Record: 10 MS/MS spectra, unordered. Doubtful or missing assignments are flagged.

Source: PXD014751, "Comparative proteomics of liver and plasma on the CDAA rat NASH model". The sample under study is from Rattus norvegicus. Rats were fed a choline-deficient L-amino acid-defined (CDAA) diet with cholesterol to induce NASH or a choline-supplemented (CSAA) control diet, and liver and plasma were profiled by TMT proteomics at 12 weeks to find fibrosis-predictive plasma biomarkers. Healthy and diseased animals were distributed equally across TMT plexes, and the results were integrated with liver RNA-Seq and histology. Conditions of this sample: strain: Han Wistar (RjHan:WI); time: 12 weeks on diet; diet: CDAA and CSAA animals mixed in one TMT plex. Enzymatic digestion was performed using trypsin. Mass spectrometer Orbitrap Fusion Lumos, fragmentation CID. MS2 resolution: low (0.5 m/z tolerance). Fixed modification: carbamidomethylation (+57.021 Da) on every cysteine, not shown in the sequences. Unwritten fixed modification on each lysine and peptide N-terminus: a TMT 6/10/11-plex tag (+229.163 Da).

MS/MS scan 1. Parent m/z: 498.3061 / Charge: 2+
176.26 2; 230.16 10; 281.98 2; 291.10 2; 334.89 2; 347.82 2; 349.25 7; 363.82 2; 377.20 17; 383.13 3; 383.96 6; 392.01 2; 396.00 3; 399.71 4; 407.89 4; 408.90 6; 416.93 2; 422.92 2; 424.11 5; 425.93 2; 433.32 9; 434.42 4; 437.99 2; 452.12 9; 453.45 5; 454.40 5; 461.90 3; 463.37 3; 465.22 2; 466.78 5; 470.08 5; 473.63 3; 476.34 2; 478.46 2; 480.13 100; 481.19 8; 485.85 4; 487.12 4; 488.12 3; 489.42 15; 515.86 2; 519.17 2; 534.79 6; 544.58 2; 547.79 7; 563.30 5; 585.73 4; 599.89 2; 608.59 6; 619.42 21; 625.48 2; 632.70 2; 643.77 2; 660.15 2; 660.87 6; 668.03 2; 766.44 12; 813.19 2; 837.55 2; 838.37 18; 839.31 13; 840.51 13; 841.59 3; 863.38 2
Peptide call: no confident match

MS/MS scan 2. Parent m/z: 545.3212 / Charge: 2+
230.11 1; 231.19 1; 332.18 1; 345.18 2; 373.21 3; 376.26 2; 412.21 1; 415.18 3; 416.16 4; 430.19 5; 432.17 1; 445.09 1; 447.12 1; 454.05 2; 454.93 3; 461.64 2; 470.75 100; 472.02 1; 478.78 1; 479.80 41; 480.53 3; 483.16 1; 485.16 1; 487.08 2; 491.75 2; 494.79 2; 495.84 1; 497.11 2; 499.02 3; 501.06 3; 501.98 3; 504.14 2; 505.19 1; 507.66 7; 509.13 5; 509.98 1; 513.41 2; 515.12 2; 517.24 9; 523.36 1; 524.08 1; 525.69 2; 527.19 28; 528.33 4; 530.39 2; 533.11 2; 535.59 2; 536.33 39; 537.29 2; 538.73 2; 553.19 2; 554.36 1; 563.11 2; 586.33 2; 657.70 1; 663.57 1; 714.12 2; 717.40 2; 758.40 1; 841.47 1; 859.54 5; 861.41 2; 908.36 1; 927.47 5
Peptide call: none found

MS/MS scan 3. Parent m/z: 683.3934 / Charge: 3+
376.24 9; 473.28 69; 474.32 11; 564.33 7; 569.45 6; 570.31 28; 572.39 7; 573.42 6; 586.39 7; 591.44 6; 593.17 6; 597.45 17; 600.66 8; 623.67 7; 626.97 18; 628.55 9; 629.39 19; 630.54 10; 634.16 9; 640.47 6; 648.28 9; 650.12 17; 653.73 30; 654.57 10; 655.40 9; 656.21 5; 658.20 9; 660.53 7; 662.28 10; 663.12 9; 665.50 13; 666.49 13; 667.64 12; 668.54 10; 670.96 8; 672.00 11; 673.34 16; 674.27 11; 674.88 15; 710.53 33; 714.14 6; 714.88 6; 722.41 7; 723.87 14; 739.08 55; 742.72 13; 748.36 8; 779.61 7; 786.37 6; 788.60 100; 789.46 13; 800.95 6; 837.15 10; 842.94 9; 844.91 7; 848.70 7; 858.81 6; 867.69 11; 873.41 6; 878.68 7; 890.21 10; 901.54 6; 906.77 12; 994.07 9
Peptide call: TEAVFSEEALIGVPK
Confidence: 0.90
Alternative assignments: -
Monoisotopic mass: 2047.1607 Da
Fragment matches: b13(2+) 788.60; y2 473.28; b12(2+) 739.08; y4 629.39; b9(2+) 597.45; y5 742.72; y2 iso1 474.32; b14(2+) 837.15; y1 376.24; y3 572.39; b13-18(2+) 779.61; y9(2+) 593.17

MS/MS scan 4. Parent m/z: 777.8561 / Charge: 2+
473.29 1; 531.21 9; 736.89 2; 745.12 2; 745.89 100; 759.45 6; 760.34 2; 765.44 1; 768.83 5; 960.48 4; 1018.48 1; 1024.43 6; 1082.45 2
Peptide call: EGDSM[Oxidation]MGEQVAR
Confidence: 0.65
Alternative assignments: EGDSMM[Oxidation]GEQVAR, probability 0.20
Fragment matches, taking the likeliest candidate: b3 531.21; y9 1024.43; prec-18(2+) 768.83; b8 1082.45; y4 473.29

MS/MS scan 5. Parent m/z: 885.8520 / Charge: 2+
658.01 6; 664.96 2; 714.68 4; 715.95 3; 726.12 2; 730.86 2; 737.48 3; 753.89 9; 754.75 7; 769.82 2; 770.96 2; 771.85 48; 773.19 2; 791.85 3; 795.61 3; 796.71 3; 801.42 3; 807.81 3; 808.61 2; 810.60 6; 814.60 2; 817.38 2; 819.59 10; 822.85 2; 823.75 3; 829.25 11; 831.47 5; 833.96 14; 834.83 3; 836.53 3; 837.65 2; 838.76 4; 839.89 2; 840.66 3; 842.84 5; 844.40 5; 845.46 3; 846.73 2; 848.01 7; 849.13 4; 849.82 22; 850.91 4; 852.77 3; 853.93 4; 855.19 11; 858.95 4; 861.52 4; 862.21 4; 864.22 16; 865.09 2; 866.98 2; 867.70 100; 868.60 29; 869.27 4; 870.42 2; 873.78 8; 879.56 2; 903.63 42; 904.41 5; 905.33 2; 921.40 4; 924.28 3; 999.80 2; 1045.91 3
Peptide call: no reliable match

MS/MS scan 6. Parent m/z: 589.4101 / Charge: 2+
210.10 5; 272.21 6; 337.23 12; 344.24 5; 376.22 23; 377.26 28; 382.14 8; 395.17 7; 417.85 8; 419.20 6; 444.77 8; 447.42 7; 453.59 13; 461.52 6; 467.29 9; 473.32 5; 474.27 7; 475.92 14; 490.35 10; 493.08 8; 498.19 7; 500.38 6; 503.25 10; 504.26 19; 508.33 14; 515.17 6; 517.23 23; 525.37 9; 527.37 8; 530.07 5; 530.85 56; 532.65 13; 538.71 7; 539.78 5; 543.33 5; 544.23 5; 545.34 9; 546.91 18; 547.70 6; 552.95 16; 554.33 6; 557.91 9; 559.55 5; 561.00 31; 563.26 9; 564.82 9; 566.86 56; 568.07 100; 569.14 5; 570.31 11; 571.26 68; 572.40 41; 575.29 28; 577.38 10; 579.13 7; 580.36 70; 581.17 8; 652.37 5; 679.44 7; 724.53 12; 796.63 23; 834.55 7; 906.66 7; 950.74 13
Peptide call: no confident match

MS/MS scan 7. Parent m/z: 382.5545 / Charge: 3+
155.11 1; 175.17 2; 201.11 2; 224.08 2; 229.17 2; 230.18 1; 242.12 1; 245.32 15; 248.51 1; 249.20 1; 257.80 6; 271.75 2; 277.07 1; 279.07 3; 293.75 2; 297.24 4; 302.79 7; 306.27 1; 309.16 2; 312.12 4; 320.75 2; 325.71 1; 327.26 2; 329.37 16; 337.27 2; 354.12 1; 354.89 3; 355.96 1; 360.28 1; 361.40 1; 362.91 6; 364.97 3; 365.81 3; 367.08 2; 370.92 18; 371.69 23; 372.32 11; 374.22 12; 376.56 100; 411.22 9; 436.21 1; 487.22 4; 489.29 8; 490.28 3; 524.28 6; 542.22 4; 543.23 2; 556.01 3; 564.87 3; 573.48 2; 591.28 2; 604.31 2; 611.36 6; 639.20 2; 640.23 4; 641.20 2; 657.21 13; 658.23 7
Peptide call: unknown

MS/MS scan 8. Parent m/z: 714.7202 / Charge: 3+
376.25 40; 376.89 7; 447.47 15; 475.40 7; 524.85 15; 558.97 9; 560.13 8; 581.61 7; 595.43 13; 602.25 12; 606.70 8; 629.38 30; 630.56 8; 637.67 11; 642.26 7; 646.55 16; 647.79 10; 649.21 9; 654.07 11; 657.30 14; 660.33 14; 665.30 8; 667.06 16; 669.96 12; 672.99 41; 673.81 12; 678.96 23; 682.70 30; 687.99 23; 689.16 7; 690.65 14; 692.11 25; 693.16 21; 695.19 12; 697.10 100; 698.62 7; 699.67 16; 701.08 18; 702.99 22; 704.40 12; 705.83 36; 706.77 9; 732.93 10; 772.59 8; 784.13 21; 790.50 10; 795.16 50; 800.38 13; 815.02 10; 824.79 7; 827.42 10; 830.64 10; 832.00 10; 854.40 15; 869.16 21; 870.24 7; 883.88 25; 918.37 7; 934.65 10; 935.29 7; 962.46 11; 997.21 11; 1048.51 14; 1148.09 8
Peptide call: unidentified

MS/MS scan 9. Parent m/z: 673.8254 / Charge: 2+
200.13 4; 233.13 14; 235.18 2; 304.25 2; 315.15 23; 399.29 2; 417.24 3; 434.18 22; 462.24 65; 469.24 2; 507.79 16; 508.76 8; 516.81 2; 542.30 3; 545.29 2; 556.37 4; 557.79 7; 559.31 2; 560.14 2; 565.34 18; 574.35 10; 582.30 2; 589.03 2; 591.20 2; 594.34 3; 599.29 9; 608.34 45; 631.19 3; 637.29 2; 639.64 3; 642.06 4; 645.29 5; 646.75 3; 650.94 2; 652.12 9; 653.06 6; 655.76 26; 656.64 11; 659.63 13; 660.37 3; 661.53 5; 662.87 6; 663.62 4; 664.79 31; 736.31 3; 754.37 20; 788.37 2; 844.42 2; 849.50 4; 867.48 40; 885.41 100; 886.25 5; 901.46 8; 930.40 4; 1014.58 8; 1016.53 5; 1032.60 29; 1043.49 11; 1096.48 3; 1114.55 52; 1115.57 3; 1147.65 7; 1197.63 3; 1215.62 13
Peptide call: no peptide assigned

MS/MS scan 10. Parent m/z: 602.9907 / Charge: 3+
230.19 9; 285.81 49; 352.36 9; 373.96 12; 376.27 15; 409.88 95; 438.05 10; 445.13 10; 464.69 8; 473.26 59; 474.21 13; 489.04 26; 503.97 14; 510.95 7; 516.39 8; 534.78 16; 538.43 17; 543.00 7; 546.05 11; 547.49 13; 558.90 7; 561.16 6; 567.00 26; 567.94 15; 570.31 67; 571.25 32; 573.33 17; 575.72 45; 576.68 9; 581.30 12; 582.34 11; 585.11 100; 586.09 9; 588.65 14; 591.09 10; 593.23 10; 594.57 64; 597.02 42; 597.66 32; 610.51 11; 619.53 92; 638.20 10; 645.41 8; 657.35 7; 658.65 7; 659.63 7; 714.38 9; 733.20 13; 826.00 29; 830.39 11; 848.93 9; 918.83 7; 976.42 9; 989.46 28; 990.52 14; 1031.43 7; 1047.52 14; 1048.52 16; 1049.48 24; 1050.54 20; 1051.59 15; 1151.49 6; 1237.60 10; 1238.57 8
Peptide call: RTSEDTSSGSPPK
Confidence: 0.95
Alternative assignments: -
Monoisotopic mass: 1805.9525 Da
Fragment matches: b5(2+) 409.88; b10(2+) 619.53; y3 570.31; y2 473.26; y3(2+) 285.81; b9(2+) 575.72; prec-18(3+) 597.02; y3 iso1 571.25; y8 989.46; b8-18(2+) 538.43; y1 376.27; y8 iso1 990.52; b7(2+) 503.97; b8(2+) 547.49; y2 iso1 474.21; y7(2+) 445.13; b10 1237.60; b4(2+) 352.36; y5 714.38; b10 iso1 1238.57; b11-18(2+) 658.65; y4 657.35